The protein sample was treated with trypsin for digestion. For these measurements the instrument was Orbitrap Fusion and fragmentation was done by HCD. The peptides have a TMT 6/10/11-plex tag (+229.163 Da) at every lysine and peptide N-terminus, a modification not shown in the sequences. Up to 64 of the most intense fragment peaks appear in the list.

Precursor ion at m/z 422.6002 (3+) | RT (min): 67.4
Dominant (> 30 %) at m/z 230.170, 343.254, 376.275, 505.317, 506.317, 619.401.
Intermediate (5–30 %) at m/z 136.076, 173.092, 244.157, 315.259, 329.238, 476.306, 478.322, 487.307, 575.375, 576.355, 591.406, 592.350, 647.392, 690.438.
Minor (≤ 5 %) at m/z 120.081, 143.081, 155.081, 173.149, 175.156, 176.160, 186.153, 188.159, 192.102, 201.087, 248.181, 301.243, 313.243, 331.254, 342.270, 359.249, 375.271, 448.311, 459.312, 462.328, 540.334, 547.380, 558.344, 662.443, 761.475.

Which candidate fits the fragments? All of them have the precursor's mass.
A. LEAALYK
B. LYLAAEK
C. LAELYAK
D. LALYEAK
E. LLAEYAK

The peptide is LYLAAEK (B). b and y ions that find a matching peak: 2 for A, 9 for B, 2 for C, 4 for D and 2 for E.

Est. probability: 0.99
Identified fragments: 136.076 [Imm-Y] | 143.081 [internal AA] | 173.092 [internal AE-CO] | 201.087 [internal AE] | 230.170 [cleaved tag] | 244.157 [y2-H2O^2] | 315.259 [a1] | 343.254 [b1] | 359.249 [y1-NH3] | 376.275 [y1] | 478.322 [a2] | 487.307 [y2-H2O] | 505.317 [y2] | 506.317 [b2] | 558.344 [y3-H2O] | 576.355 [y3] | 591.406 [a3] | 619.401 [b3] | 647.392 [y4] | 662.443 [a4] | 690.438 [b4] | 761.475 [b5]